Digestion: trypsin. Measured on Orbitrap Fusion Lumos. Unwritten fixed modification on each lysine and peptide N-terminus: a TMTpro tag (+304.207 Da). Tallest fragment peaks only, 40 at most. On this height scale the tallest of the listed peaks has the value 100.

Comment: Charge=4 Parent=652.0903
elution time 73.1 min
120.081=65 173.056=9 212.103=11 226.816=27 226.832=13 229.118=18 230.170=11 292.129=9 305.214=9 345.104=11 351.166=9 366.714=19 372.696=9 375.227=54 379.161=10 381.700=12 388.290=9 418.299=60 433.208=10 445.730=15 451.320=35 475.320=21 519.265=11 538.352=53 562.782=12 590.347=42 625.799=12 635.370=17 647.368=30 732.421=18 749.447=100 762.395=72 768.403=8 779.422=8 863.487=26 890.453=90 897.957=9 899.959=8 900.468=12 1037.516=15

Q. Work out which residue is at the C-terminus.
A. Lysine, symbol K.

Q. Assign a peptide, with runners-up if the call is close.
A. IGDGDQFSSGFVEVNPNSK (0.99)

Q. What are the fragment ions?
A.
749.447	y4
890.453	b6
762.395	b5
120.081	imm F
418.299	b1
375.227	y4^2
538.352	y2
590.347	b3
451.320	y1
647.368	b4
863.487	y5
475.320	b2
366.714	y4-NH3^2
229.118	internal VE
732.421	y4-NH3
635.370	y3-NH3
1037.516	b7
212.103	internal NP
345.104	internal GDGD
433.208	internal GFVE
379.161	internal FSSG
292.129	internal SGF
305.214	whole tag
173.056	internal GD

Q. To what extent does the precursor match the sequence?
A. A theoretical m/z of 652.0902 puts the error at +0.2 ppm.

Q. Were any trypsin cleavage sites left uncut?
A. None were missed.

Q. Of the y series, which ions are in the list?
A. y1, y2, y4 and y5.